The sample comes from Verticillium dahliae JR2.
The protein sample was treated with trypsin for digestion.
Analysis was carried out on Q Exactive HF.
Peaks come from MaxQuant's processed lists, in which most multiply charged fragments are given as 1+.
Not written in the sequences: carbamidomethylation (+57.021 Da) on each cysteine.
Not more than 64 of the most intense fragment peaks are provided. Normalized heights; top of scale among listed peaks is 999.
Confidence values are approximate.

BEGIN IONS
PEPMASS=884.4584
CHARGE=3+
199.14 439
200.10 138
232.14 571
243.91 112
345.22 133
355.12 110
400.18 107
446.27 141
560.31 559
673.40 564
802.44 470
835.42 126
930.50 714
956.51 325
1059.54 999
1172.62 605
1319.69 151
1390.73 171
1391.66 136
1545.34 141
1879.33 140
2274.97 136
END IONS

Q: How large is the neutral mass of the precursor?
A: 2650.353 Da, obtained as 3 × (m/z − 1.00728).

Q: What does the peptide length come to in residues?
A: Residues: 24.

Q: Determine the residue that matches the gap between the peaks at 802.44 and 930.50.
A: Difference 128.06, in line with glutamine (Q) (residue mass 128.06).

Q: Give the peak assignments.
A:
* 232.14 = y2+
* 345.22 = y3+
* 446.27 = y4+
* 560.31 = y5+
* 673.40 = y6+
* 802.44 = y7+
* 930.50 = y8+
* 1059.54 = y9+
* 1172.62 = y10+
* 1319.69 = y11+
* 1390.73 = y12+
* 199.14 = b2+
* 835.42 = b8+
* 956.51 = y17-H2O++
* 200.10 = internal-AQ

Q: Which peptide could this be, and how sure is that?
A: VVYGSTDLLNAQAFLEQELNTLGR, probability 99%

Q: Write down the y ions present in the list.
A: y2, y3, y4, y5, y6, y7, y8, y9, y10, y11 and y12.